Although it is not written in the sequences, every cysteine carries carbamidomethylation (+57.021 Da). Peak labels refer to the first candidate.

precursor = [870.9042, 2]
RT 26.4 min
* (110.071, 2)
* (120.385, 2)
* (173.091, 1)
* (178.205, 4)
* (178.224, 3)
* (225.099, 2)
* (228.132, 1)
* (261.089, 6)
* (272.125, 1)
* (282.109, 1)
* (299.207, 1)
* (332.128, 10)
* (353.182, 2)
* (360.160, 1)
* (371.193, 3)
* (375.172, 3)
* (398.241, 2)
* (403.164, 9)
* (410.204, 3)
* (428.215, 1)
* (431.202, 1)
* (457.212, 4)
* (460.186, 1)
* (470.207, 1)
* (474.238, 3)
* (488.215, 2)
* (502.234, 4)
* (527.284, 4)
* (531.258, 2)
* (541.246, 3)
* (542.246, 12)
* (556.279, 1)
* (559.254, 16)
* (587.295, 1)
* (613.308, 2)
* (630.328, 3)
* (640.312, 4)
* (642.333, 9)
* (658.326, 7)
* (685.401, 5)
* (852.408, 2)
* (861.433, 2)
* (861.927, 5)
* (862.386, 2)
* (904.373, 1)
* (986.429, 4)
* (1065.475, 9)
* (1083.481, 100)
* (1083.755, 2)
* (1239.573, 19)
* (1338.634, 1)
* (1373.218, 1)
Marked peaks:
  642.333 y7
  986.429 y11
  1083.481 y12 +P
  542.246 y12²⁺
  1239.573 y14 +GV
  1338.634 y15 +V
  261.089 b2 +ME
  332.128 b3 +A
  403.164 b4 +A
  502.234 b5 +V
  559.254 b6 +G
  658.326 b7 +V
  1065.475 y12-H2O
  541.246 b6-H2O
  640.312 b7-H2O
  375.172 a4
  474.238 a5
  531.258 a6
  630.328 a7
  862.386 p-NH3²⁺
  228.132 int. AVG
  272.125 int. EAA
  371.193 int. EAAV
Proposed peptides:
1. MEAAVGVPDGGDQGGAGPR - 90%
Modifications: none | Calculated mass: 1739.7897 Da | Precursor error: +2.4 ppm | Intensity explained: 79% | Bond coverage: 8 of 18 | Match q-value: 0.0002 | Stretches of unproven order: M1-E2, D9-D12, Q13-R19

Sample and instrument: Sample details: run type: standard; material: synthetic tryptic peptide pool. Measured on Orbitrap Fusion ETD (HCD). The peptides are synthetic standards.